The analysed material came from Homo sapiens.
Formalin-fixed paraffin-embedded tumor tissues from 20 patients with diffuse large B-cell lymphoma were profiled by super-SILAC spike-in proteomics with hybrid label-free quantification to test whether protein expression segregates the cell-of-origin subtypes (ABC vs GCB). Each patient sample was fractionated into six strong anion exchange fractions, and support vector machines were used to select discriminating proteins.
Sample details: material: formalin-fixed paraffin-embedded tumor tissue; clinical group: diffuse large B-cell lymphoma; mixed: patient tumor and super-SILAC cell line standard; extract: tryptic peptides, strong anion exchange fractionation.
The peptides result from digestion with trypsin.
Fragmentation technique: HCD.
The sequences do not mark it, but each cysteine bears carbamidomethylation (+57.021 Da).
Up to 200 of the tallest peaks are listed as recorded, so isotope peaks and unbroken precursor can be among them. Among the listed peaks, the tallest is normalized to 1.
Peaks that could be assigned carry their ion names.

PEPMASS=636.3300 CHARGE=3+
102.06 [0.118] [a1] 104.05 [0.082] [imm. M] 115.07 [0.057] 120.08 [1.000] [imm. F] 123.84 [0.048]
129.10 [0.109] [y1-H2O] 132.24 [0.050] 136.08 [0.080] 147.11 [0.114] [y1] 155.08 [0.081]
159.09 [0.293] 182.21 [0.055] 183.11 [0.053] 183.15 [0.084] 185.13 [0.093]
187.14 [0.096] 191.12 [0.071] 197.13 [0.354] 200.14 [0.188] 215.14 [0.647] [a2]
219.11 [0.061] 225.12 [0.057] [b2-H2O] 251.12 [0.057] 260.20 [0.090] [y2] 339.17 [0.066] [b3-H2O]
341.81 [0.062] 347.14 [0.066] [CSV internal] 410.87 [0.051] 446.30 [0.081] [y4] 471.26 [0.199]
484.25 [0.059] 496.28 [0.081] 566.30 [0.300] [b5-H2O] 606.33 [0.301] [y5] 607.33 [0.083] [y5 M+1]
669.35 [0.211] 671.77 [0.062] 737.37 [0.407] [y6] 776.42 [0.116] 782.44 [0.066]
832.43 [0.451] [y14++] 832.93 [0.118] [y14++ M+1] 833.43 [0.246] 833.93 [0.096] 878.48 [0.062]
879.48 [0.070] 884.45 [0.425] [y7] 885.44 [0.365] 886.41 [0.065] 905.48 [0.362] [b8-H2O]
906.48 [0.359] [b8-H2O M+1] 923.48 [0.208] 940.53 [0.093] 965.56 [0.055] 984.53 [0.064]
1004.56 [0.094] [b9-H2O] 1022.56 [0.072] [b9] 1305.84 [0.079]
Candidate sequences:
  ELNARPLEVFMCSVLK selected as M+1: fairly confident, 90%
Backbone bonds with an ion: 7 of 15 | Observed mass: 1905.968 Da (M+1 peak) | Residues the ladder does not order: E1-L2, N3-V9, S13-V14